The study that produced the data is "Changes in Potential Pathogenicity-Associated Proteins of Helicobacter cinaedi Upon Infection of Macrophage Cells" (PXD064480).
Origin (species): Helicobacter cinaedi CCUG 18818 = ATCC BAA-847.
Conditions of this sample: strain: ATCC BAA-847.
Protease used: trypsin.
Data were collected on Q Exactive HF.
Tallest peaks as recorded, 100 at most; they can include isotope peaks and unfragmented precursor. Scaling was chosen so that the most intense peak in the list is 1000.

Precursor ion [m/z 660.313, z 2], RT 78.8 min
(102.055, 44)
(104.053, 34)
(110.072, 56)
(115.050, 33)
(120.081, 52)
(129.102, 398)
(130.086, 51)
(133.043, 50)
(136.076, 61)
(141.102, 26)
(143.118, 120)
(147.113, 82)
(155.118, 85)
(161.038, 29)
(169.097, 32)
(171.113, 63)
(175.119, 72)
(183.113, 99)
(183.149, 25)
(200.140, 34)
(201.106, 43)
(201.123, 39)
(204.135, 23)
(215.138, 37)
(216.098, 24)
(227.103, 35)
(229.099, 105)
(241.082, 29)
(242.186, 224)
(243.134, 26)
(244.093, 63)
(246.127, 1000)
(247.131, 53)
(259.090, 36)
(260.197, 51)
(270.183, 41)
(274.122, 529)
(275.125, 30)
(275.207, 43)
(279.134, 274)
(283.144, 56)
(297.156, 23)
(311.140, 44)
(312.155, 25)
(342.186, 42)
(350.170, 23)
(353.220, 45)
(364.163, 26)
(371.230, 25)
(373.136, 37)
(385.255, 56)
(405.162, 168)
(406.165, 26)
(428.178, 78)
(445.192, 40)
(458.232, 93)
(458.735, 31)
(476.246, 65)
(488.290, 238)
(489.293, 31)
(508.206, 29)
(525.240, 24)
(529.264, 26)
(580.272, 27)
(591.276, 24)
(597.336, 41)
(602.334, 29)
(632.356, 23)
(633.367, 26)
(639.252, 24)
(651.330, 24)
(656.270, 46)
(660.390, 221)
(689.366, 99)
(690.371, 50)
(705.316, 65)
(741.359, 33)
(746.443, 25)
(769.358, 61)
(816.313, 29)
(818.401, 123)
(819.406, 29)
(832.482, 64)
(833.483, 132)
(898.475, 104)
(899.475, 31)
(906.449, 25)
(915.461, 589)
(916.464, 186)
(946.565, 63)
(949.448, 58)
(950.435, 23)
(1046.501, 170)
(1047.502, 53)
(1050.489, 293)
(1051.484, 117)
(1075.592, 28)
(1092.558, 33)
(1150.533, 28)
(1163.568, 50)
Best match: C(+57.02)LMPESNPMLK - high, 99%
Modified residues: carbamidomethylation on C1; Explained intensity: 57%; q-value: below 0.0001; From protein: DNA polymerase I (polA, A0AAI8MQY8); Position in protein: 257-267; Stretches of unproven order: C1-L2, P8-M9
Peak identities:
102.055  imm(E)
104.053  imm(M)
129.102  y1-H2O
130.086  y1-NH3
133.043  a1
147.113  y1
201.106  MP-CO internal
227.103  PE internal
229.099  MP internal
242.186  y2-H2O
246.127  a2
247.131  a2 iso1
260.197  y2
274.122  b2
275.125  b2 iso1
342.186  LMP internal
405.162  b3
406.165  b3 iso1
428.178  PESN internal
458.232  y8^2
458.735  y8^2 iso1
488.290  y4
489.293  y4 iso1
602.334  y5
656.270  PESNPM internal
689.366  y6
690.371  y6 iso1
818.401  y7
819.406  y7 iso1
915.461  y8
916.464  y8 iso1
1046.501  y9
1047.502  y9 iso1